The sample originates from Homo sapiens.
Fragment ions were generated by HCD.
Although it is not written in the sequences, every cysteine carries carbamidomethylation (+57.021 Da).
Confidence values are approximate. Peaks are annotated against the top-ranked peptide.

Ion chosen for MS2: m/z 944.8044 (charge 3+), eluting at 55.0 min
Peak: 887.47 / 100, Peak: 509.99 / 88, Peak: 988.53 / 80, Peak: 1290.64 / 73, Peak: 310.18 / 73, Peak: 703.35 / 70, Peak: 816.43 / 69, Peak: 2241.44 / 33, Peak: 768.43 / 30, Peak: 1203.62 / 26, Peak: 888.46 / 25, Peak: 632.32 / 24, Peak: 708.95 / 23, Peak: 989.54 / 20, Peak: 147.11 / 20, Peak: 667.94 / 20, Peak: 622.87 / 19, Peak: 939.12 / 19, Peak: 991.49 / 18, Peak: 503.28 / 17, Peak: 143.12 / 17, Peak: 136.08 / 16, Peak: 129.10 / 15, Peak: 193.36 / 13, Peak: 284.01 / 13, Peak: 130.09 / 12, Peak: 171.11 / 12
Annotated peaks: 143.12 int. AV-CO | 171.11 int. AV | 503.28 y4 | 632.32 y5 | 703.35 y6 | 816.43 y7 | 887.47 y8 | 939.12 parent-NH3+++ | 988.53 y9 | 1203.62 y11 | 1290.64 y12
Candidates, best first:
1) (carb)-GGDLAKVQRAVCMLSNTTAIAEAWAR, probability 90%
Calculated mass: 2831.4171 Da
Error: -9.1 ppm
Bonds covered: 8 of 25